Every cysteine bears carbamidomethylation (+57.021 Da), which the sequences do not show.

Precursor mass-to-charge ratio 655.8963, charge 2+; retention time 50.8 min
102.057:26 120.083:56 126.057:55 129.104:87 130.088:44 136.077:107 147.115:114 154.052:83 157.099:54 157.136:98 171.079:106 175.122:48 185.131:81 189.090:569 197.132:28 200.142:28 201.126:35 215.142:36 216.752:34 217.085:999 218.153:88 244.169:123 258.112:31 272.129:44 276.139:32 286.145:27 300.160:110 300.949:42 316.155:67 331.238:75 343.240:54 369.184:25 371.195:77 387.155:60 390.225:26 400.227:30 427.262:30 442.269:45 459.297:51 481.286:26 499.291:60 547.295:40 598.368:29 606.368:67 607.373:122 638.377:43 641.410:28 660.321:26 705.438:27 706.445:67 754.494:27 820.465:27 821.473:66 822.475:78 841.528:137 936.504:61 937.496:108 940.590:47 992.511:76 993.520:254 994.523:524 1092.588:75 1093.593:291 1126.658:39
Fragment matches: 129.104 y1-H2O, 130.088 y1-NH3, 147.115 y1, 157.136 a2, 185.131 b2, 244.169 y2, 300.160 b3, 343.240 y3, 371.195 b4, 641.410 y6, 754.494 y7, 841.528 y8, 940.590 y9, 1126.658 y11
Ranked matches: {"LADAVSIQAVVPK": "near certain"}
Theoretical neutral mass: 1309.7606 Da; Mass error: +13.3 ppm; Share of listed intensity explained: 18%; Protein match: Alpha/beta hydrolase (RAK27_03890, A0AAW9JMZ8); Organism: Carnobacterium maltaromaticum; Observed mass: 1309.778 Da
Further peaks fit a co-eluting peptide: SEVGDDVFQLAK, 2+, precursor 654.34. Ions: 217.085 b2, 218.153 y2, 316.155 b3, 331.238 y3, 459.297 y4, 606.368 y5, 705.438 y6, 820.465 y7

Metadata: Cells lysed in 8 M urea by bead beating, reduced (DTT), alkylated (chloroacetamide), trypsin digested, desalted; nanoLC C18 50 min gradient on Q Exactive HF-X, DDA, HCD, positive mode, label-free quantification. Sample details: material: bacterial cells; medium: meat simulation medium; time: exponential growth phase. Peptides were produced with trypsin as the protease. The measurements used Q Exactive HF-X as the mass spectrometer and HCD for fragmentation.